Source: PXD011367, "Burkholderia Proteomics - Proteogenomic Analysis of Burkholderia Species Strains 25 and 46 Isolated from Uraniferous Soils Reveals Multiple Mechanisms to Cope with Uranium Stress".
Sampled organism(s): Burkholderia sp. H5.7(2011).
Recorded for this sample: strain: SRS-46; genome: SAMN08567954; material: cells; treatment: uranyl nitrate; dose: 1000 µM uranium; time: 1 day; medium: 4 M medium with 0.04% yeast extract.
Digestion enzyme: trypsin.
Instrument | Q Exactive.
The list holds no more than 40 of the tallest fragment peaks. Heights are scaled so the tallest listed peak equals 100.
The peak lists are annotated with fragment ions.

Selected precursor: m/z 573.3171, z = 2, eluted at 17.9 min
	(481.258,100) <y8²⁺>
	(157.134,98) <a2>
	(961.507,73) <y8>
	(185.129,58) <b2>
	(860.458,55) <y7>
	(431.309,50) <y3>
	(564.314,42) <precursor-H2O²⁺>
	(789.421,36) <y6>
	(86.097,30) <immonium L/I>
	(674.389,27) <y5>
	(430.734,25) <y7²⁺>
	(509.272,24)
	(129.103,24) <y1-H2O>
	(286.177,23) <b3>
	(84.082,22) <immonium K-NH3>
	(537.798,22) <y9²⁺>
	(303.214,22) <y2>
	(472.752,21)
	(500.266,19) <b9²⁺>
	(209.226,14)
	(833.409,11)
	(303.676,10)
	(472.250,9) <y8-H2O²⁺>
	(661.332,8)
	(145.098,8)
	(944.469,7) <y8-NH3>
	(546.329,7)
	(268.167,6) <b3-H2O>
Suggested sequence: ALTADQDKRK
Confidence: near certain
Not ruled out: none
Molecular formula: C47H84N16O17
Calculated mass: 1144.6200 Da
Mass error: -0.3 ppm
Residues the ladder does not order: Q6-D7